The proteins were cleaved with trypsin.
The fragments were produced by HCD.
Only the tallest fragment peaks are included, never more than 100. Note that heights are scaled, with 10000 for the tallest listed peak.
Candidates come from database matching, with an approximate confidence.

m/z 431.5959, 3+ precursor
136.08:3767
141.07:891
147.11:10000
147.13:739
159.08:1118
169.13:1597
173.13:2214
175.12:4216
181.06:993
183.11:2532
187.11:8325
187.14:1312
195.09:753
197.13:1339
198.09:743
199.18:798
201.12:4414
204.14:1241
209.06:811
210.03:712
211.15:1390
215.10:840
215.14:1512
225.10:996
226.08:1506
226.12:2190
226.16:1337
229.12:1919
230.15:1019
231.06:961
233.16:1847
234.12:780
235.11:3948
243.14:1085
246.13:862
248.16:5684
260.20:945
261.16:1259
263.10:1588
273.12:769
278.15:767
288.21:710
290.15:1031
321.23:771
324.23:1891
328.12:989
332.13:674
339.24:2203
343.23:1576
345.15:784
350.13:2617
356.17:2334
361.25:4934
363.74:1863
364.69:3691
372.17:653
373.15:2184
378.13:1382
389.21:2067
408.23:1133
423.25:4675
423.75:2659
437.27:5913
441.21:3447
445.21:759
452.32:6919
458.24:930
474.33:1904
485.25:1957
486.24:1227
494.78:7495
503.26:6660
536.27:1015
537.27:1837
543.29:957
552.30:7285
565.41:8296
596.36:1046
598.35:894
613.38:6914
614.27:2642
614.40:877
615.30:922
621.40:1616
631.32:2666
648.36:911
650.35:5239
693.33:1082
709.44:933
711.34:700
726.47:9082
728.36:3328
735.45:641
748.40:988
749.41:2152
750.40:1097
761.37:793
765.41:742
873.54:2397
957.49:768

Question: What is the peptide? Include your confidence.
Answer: KPILIPQNVDR
Probability: 99%

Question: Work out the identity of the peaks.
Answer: 175.12 y1, 226.16 b2, 273.12 y2-NH3, 290.15 y2, 321.23 b3-H2O, 324.23 int PIL, 339.24 b3, 356.17 y6-NH3++, 364.69 y6++, 389.21 y3, 452.32 b4, 503.26 y4, 565.41 b5, 631.32 y5, 711.34 y6-NH3, 728.36 y6

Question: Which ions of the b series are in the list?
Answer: b2, b3, b4 and b5.

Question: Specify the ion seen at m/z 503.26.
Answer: m/z 503.26 corresponds to y4, i.e. the last 4 residues (NVDR), charge 1+.

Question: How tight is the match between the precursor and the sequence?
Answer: Error +3.6 ppm vs. calculated m/z 431.5943.

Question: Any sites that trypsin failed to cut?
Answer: None present.